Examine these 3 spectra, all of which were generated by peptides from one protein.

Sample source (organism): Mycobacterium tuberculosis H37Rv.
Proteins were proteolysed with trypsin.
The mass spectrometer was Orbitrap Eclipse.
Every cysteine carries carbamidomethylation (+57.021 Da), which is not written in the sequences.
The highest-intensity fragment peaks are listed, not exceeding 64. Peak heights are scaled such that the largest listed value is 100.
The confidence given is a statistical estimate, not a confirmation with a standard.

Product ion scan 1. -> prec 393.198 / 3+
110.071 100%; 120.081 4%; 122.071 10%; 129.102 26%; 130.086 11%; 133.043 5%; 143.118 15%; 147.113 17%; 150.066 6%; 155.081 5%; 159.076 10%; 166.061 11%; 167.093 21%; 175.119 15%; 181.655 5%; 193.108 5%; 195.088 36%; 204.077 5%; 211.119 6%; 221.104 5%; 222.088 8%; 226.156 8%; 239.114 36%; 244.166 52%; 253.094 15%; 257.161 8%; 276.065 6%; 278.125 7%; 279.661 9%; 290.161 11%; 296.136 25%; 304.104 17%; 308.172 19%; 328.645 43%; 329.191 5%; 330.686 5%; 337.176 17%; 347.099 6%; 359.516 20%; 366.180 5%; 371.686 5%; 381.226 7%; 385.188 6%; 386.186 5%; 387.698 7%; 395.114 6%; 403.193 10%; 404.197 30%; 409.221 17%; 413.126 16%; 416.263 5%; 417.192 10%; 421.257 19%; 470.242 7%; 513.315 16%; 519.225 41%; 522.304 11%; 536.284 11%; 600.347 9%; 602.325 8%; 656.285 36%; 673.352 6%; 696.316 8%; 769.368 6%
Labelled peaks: 110.071 Imm-H, 244.166 y2, 328.645 y5++, 519.225 y4, 239.114 b2, 656.285 y5, 195.088 internal-HG, 404.197 y3, 129.102 y1-H2O, 296.136 b3, 167.093 internal-HG-CO, 359.516 y9+++, 308.172 internal-HGL, 421.257 internal-HGLI, 409.221 b4, 147.113 y1, 413.126 internal-HDC, 253.094 internal-HD, 522.304 b5, 130.086 y1-NH3, 226.156 y2-H2O, 470.242 y8++, 278.125 b3-H2O, 387.698 b7++, 381.226 a4, 385.188 y6++, 769.368 y6, 211.119 a2, 276.065 internal-DC, 133.043 Imm-C(cam), 221.104 b2-H2O, 366.180 internal-IHD, 386.186 y3-H2O
ID: THGLIHDCPK
Certainty: firm, 99%

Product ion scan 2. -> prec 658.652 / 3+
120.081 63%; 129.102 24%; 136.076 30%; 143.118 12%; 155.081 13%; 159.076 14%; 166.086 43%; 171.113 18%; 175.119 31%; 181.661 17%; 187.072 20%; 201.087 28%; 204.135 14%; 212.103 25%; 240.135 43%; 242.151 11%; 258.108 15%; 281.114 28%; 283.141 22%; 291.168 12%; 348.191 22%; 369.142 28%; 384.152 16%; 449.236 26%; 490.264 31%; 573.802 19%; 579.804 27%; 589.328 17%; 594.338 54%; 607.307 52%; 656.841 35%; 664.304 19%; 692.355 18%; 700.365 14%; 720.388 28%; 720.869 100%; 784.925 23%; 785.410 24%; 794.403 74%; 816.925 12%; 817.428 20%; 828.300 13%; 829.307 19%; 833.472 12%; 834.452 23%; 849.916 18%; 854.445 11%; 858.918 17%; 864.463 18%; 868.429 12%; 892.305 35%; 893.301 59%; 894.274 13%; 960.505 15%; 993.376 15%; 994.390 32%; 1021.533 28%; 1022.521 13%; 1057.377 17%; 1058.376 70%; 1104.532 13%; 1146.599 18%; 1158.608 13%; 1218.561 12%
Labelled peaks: 720.869 y16++, 794.403 y17++, 120.081 Imm-F, 607.307 y7, 166.086 y4-NH3++, 656.841 y14++, 1021.533 y11, 369.142 b4-H2O, 201.087 internal-AE, 720.388 y8, 579.804 y12++, 449.236 y5, 129.102 y1-H2O, 785.410 y17-H2O++, 283.141 internal-GAGP, 348.191 y4, 187.072 b2, 849.916 y18-H2O++, 692.355 y15++, 171.113 internal-IG, 858.918 y18++, 258.108 b3, 159.076 a2, 204.135 y2, 1158.608 y12, 155.081 internal-GP, 833.472 y9, 291.168 y3, 143.118 internal-IG-CO
ID: EGAEFGAGPHGMLIGTTGSGK
Certainty: firm, 99%
Probably mixed in: AAVDSGYYPGQFQVGQTGK [z=3] - 242.151 b3, 490.264 y5, 589.328 y6, 864.463 y8, 1146.599 y11

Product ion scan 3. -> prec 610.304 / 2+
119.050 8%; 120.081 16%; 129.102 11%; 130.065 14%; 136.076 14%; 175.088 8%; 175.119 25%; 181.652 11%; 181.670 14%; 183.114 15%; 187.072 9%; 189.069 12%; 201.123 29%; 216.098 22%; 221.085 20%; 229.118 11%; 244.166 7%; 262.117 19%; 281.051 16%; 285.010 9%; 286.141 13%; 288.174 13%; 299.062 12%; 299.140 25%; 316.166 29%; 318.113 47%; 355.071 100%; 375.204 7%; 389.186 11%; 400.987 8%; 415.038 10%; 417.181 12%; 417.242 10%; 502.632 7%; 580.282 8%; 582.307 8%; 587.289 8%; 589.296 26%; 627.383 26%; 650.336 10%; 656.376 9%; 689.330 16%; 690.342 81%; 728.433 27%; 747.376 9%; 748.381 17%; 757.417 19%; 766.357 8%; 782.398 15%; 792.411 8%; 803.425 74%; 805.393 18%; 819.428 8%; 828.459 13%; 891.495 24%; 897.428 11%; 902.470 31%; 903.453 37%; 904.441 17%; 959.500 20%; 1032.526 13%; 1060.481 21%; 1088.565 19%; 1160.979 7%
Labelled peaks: 690.342 y6, 803.425 y7, 318.113 b3, 589.296 y5, 175.119 y1, 1088.565 y10, 286.141 internal-GEV, 189.069 b2, 417.181 b4, 389.186 a4
ID: MGEVLTGELDR
Certainty: firm, 99%

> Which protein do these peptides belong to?
ESX-1 secretion system protein EccCa1 (eccCa1, P9WNB3).

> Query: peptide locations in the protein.
THGLIHDCPK (206-215), EGAEFGAGPHGMLIGTTGSGK (465-485), MGEVLTGELDR (544-554).

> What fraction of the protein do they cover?
Sequence coverage: 42/747 residues, 6%.